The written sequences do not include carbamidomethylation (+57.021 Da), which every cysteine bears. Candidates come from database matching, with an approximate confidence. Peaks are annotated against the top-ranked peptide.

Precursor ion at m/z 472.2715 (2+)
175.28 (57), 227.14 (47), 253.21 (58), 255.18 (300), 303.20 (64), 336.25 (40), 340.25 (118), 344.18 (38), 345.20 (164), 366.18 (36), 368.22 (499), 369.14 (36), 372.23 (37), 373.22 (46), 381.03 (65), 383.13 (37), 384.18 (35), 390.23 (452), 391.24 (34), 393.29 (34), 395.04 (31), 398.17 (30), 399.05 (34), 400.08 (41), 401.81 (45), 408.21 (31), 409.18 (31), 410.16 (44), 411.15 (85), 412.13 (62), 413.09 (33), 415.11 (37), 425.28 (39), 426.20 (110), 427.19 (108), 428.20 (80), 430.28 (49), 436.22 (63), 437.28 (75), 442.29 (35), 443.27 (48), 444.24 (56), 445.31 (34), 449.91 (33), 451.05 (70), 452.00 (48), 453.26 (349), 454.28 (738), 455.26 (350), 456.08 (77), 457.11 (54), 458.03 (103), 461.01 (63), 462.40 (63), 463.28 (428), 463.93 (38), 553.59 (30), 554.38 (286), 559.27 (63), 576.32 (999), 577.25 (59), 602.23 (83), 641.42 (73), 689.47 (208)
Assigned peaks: 175.28 y1 +R; 303.20 y2 +Q; 390.23 y3 +S; 576.32 y4 +W; 689.47 y5 +L; 345.20 y5++; 255.18 b2 +[+27.9949]-LL; 368.22 b3 +L; 554.38 b4 +W; 641.42 b5 +S; 372.23 y3-H2O; 373.22 y3-NH3; 559.27 y4-NH3; 227.14 a2; 340.25 a3; 463.28 parent-H2O++; 369.14 b3 iso1; 391.24 y3 iso1; 577.25 y4 iso1
Suggested sequence: [+27.9949]-LLLWSQR
Probability correct: 0.90
Elemental formula: C44H70N12O11
Mass error: -0.3 ppm
Intensity explained: 52%
Cleavages seen: 5 of 6
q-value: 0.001
Protein's organism: Homo sapiens
Neutral mass: 942.528 Da
Stretches of unproven order: L1-L2

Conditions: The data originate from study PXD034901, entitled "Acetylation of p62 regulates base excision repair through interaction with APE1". Source species: Homo sapiens. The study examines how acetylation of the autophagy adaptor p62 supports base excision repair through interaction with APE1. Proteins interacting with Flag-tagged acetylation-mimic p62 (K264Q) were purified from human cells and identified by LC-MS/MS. Sample conditions: material: cells; genotype: Flag-p62 K264Q (acetylation-mimic) expression; treatment: pull-down bait Flag-p62-K264Q; extract: Flag-M2 affinity purification. Proteolytic enzyme: trypsin. Fragmentation by CID; spectra measured on LTQ Orbitrap Elite. Fragment tolerance: 0.5 m/z.